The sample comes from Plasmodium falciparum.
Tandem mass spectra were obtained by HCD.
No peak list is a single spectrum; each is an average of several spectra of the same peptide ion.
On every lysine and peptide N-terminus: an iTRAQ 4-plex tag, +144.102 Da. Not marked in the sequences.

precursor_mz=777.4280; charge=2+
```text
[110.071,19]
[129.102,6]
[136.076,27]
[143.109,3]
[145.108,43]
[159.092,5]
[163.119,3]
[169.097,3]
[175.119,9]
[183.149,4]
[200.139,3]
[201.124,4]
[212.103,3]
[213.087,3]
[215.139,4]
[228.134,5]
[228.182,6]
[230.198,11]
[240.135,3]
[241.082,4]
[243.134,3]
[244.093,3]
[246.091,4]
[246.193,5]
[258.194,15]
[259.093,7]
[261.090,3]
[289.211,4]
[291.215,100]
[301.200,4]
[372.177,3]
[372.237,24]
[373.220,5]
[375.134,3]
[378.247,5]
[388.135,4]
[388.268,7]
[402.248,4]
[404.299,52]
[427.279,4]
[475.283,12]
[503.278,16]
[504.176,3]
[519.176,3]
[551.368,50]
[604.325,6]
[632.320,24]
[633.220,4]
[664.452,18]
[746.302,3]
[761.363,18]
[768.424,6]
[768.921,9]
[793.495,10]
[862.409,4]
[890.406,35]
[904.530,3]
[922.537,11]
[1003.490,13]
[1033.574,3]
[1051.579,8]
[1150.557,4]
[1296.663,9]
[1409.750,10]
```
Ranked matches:
1. LNMEEEIFLK [99%]
Modified residues: only the fixed ones; Chemical formula: C65[13C]6H116N14[15N]2O20S; Order not fixed by the main ion series: none
Ions assigned: y1+ (291.215) | y2+ (404.299) | y3+ (551.368) | y4+ (664.452) | y5+ (793.495) | y6+ (922.537) | y7+ (1051.579) | y9+ (1296.663) | b1+ (258.194) | b2+ (372.237) | b3+ (503.278) | b4+ (632.320) | b5+ (761.363) | b6+ (890.406) | b7+ (1003.490) | b8+ (1150.557) | y6-H2O+ (904.530) | y7-H2O+ (1033.574) | a1+ (230.198) | a3+ (475.283) | a4+ (604.325) | a6+ (862.409) | precursor-H2O++ (768.424) | precursor-NH3++ (768.921) | internal EI-CO (215.139) | internal EE-H2O (241.082) | internal EI (243.134) | internal NM (246.091) | internal EE (259.093) | internal ME (261.090) | internal EEI (372.177) | internal NME (375.134) | internal EEE (388.135) | internal NMEE (504.176) | internal MEEE (519.176) | intact tag (145.108)